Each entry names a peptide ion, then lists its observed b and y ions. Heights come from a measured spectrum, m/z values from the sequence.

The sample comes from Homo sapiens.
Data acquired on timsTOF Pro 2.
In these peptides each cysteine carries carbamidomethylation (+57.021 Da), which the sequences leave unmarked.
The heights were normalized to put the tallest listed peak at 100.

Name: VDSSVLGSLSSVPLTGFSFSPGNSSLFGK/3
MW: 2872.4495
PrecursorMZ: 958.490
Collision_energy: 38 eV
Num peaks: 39
351.203 46 y3
453.738 72 y9 2+
464.287 45 y4
488.235 51 b5
497.254 51 y10 2+
570.788 39 y11 2+
601.319 100 b6
614.304 73 y12 2+
638.351 57 y6
658.341 9 b7
687.838 12 y13 2+
716.349 43 y14 2+
745.373 66 b8
752.394 23 y7
766.873 48 y15 2+
809.415 28 y8
823.415 22 y16 2+
858.457 47 b9
871.941 53 y17 2+
906.468 91 y9
921.475 53 y18 2+
945.489 22 b10
964.991 39 y19 2+
993.500 56 y10
1008.507 46 y20 2+
1032.521 21 b11
1065.049 27 y21 2+
1131.589 34 b12
1137.076 36 y23 2+
1140.568 37 y11
1193.618 13 y24 2+
1227.600 36 y12
1228.642 47 b13
1341.726 28 b14
1374.669 18 y13
1431.690 25 y14
1499.795 11 b16
1532.738 33 y15
1646.864 26 b17

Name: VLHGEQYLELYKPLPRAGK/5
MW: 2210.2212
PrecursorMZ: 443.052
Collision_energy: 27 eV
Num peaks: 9
407.240 39 b4
528.325 90 y5
536.283 49 b5
571.856 60 y10 2+
641.409 40 y6
664.341 35 b6
692.919 60 y12 2+
738.462 100 y7
866.557 46 y8

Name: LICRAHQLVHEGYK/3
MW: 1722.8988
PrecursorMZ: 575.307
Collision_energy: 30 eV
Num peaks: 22
366.687 30 y6 2+
367.198 35 y3
376.205 43 b6 2+
440.235 100 b7 2+
496.240 20 y4
496.777 22 b8 2+
546.311 13 b9 2+
614.344 16 b5
633.299 29 y5
669.357 32 y11 2+
679.362 26 b11 2+
707.872 50 b12 2+
732.367 18 y6
749.373 85 y12 2+
751.403 25 b6
789.404 19 b13 2+
805.915 28 y13 2+
845.452 17 y7
973.510 8 y8
992.546 15 b8
1091.614 18 b9
1181.606 10 y10